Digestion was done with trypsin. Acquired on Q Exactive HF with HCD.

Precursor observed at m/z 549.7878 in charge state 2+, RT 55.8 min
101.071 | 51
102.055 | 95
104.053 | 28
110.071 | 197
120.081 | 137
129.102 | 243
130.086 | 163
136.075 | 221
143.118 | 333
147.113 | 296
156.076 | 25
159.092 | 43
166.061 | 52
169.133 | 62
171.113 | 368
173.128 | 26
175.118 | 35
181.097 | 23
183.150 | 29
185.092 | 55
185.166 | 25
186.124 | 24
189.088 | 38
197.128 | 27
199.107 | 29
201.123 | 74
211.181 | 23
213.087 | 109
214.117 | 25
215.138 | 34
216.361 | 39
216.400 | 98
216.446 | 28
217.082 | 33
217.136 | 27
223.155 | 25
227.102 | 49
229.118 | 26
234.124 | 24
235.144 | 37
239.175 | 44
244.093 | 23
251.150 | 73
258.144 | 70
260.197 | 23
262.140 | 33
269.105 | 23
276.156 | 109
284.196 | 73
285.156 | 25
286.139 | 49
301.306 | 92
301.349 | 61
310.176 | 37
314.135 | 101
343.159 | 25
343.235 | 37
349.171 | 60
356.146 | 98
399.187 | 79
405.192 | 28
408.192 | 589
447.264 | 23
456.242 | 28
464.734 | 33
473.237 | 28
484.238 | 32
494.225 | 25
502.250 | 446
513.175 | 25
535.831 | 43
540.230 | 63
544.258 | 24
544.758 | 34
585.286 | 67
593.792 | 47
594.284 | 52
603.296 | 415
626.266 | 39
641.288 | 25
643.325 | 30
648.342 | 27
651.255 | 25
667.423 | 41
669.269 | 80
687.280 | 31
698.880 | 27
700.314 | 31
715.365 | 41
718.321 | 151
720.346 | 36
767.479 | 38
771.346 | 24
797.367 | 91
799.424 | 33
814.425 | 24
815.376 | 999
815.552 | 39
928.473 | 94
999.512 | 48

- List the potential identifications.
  {"GLIPDTPEEK": 0.99}

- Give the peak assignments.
  147.113,y1+
276.156,y2+
502.250,y4+
603.296,y5+
718.321,y6+
815.376,y7+
408.192,y7++
464.734,y8++
171.113,b2+
284.196,b3+
129.102,y1-H2O+
130.086,y1-NH3+
258.144,y2-H2O+
484.238,y4-H2O+
585.286,y5-H2O+
700.314,y6-H2O+
797.367,y7-H2O+
399.187,y7-H2O++
143.118,a2+
181.097,int TP-H2O
185.092,int PD-CO
189.088,int DT-CO
199.107,int TP
213.087,int PD
217.082,int DT
227.102,int PE
314.135,int PDT
356.146,int PEE
540.230,int PDTPE
669.269,int PDTPEE
102.055,E immonium